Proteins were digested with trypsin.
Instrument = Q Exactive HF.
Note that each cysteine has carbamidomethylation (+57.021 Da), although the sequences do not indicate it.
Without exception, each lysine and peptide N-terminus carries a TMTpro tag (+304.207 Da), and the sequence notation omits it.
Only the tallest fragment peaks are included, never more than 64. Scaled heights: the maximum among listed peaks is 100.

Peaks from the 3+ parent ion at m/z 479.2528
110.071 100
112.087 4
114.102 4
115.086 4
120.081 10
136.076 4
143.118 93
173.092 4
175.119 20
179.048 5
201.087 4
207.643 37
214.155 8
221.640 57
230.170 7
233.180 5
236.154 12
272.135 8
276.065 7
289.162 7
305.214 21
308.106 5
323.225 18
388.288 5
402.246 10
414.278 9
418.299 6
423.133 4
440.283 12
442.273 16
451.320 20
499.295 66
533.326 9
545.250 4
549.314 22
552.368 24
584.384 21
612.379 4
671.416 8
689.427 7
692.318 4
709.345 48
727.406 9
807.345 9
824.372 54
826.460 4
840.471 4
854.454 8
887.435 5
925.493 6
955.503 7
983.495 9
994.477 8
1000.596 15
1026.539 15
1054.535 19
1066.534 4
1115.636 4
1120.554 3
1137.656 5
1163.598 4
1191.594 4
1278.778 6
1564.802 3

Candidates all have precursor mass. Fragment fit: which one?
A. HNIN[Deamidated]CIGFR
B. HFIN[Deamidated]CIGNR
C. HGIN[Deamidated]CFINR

Best fit: C
A count of matched b and y ions gives 4 for A, 5 for B and 13 for C.

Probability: 99%
Assignments:
mz,ion
110.071,H immonium
499.295,b2
221.640,b1++
824.372,y6
709.345,y5
549.314,y4
584.384,a3
305.214,tag ion
175.119,y1
442.273,b1
120.081,F immonium
402.246,y3
807.345,y6-NH3
414.278,a1
727.406,b4
994.477,y8
272.135,y2-NH3
276.065,N[Deamidated]C internal
289.162,y2
308.106,CF internal
887.435,b5
692.318,y5-NH3
423.133,N[Deamidated]CF internal
112.087,R-NH3 immonium
612.379,b3